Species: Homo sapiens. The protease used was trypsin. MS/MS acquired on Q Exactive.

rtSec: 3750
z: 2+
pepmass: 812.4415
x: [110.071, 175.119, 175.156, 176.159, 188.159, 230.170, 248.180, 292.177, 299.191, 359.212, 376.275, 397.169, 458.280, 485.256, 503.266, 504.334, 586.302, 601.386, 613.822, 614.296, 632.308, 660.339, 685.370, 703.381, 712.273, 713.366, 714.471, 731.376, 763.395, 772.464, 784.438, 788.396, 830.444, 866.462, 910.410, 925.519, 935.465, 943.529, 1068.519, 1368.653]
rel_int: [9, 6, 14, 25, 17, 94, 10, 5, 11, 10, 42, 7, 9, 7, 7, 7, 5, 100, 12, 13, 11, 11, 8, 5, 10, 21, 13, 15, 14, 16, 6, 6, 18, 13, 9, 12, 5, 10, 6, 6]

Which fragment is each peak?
{"376.275": "y1 +K[+229.1629]", "504.334": "y2 +Q", "601.386": "y3 +P", "714.471": "y4 +I", "397.169": "b1 +[+229.1629]-S[+79.9663]", "712.273": "b4 +GEE", "910.410": "b6 +VV", "485.256": "b3-H3PO4", "614.296": "b4-H3PO4", "713.366": "b5-H3PO4", "925.519": "b7-H3PO4", "230.170": "whole tag"}

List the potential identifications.
[+229.1629]-S[+79.9663]GEEVVIPQK[+229.1629] - 99%

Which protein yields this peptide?
Nucleolin (NCL, P19338), residues 42 to 51.

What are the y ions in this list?
y1, y2, y3 and y4.

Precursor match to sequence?
The theoretical value, m/z 812.4416, yields a relative error of -0.1 ppm.